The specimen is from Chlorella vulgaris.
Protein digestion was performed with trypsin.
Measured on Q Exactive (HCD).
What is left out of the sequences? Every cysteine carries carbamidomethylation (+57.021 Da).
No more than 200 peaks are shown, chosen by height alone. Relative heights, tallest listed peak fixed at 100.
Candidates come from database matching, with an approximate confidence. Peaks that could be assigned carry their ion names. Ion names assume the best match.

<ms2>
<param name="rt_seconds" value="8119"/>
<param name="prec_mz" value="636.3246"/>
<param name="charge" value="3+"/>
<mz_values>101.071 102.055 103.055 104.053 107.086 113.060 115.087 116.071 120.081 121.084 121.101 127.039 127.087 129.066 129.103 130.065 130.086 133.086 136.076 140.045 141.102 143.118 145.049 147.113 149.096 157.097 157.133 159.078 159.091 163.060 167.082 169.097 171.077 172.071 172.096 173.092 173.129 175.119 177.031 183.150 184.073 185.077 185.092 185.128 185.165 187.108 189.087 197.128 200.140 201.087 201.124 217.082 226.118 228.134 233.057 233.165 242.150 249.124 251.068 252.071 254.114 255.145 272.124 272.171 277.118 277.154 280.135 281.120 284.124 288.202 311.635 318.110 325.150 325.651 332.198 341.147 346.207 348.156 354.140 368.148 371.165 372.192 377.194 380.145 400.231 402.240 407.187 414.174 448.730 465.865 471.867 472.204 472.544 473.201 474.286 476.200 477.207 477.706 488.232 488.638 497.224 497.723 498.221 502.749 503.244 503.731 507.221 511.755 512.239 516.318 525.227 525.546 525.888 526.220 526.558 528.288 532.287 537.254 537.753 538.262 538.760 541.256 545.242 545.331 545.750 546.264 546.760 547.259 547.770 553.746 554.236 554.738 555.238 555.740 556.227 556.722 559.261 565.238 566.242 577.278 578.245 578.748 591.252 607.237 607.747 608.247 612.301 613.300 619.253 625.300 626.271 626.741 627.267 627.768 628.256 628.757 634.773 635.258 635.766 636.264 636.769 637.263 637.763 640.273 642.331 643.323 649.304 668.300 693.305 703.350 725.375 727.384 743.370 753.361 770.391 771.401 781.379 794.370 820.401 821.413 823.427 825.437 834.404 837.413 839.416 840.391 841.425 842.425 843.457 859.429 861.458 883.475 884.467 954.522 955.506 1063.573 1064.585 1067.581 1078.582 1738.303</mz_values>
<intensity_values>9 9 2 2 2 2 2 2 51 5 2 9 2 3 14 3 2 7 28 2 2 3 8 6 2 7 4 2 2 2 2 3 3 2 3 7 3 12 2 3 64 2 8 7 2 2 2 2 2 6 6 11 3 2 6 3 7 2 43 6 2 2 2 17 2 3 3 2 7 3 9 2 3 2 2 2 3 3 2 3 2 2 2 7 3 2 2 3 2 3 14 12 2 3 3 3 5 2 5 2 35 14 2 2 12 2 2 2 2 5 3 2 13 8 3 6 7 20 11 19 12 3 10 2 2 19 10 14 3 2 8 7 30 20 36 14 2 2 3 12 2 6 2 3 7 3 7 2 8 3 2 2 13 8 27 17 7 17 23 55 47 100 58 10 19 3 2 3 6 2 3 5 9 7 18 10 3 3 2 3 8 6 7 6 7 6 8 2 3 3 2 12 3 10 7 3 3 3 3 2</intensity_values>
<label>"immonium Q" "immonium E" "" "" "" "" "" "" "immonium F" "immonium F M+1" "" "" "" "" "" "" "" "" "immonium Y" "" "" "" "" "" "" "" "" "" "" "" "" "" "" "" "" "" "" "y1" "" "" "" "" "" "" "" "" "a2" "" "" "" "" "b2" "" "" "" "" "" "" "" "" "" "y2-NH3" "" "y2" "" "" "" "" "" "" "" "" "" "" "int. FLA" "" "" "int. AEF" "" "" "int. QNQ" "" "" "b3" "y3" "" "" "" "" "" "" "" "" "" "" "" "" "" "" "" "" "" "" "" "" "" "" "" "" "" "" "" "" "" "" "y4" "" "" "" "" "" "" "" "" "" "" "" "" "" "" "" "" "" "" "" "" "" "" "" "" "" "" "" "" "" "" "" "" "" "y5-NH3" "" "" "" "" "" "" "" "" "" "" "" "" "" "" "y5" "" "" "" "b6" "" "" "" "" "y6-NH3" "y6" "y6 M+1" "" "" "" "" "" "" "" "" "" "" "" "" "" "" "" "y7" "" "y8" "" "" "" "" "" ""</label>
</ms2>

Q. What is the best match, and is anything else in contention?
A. TDYLAEFLAIQNQQPR - 99%

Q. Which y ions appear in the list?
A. y1, y2, y3, y4, y5, y6, y7 and y8.

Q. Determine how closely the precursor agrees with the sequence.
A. The calculated m/z comes out at 636.3268, for an error of -3.4 ppm.

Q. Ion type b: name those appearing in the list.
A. b2, b3 and b6.

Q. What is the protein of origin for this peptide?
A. Uncharacterized protein (D9Q98_000755, A0A9D4TYN1), residues 61 to 76.